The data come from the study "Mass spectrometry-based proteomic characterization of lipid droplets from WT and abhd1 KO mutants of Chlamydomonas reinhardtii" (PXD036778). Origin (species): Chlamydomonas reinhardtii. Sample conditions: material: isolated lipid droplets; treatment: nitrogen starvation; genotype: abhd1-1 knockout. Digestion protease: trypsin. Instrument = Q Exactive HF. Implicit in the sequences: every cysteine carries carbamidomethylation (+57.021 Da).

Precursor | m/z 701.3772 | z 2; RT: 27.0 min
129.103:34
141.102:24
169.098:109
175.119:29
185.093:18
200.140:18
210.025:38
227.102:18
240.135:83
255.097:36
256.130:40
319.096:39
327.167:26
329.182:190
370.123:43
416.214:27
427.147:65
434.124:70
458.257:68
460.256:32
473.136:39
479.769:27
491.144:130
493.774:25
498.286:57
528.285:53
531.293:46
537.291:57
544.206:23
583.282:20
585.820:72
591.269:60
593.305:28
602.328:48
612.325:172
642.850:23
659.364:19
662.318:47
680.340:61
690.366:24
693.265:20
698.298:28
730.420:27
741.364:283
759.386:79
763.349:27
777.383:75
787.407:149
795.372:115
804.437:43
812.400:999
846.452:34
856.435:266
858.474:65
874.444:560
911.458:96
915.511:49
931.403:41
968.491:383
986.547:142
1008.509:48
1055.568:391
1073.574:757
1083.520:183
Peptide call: KAPPPPAAAGGASPAAA (prob. 99%)
PTMs: none
Share of listed intensity explained: 36%
Cleavages seen: 9 of 16
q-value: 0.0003
Source protein: Sugar phosphate transporter domain-containing protein (CHLRE_01g045550v5, A8HN02)
Position in protein: 390-406
Taxon: Chlamydomonas reinhardtii
Observed mass: 1400.740 Da
Ions assigned: 200.140 = b_2, 240.135 = internal PAA, 256.130 = internal ASP, 327.167 = internal ASPA, 329.182 = y_4, 416.214 = y_5, 458.257 = b_11²⁺, 460.256 = internal PPPPA, 493.774 = b_12²⁺, 528.285 = b_13-H2O²⁺, 531.293 = internal PPPPAA, 537.291 = b_13²⁺, 583.282 = y_8-H2O, 585.820 = b_14²⁺, 612.325 = b_15-H2O²⁺, 730.420 = b_8, 858.474 = b_10, 911.458 = y_12, 915.511 = b_11, 986.547 = b_12, 1008.509 = y_13, 1055.568 = b_13-H2O, 1073.574 = b_13